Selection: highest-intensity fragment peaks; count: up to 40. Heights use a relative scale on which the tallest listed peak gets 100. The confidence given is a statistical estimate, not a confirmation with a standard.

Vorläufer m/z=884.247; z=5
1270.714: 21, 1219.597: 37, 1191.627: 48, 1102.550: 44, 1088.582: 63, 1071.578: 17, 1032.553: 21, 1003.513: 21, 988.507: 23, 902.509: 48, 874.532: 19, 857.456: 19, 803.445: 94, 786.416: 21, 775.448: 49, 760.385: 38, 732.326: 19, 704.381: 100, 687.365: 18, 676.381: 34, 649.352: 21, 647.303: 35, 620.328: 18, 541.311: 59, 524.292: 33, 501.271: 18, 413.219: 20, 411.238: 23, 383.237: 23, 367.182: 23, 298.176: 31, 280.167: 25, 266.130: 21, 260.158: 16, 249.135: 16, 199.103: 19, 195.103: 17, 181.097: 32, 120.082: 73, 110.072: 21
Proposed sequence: RALAEYVVEGMPTVIPFHQHIVENPAFVGNDEGFEIYTK [low]
Labelled peaks: immonium H (110.072) | immonium F (120.082) | internal-PTV-H2O (280.167) | internal-PTV (298.176) | b5-NH3+ (524.292) | b5+ (541.311) | a6+ (676.381) | b6+ (704.381) | y20+++ (760.385) | a7+ (775.448) | b7-NH3+ (786.416) | b7+ (803.445) | y7+ (857.456) | b8+ (902.509) | b10+ (1088.582) | a11+ (1191.627) | b11+ (1219.597)

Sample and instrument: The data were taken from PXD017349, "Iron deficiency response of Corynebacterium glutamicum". Organism: Corynebacterium glutamicum ATCC 13032. Sample details: strain: ATCC 13032; genotype: wild type; material: cells; medium: glucose minimal medium; time: late exponential phase; treatment: regular iron; dose: 36 µM iron. Protein cleavage by trypsin. Instrument for these spectra: TripleTOF 6600.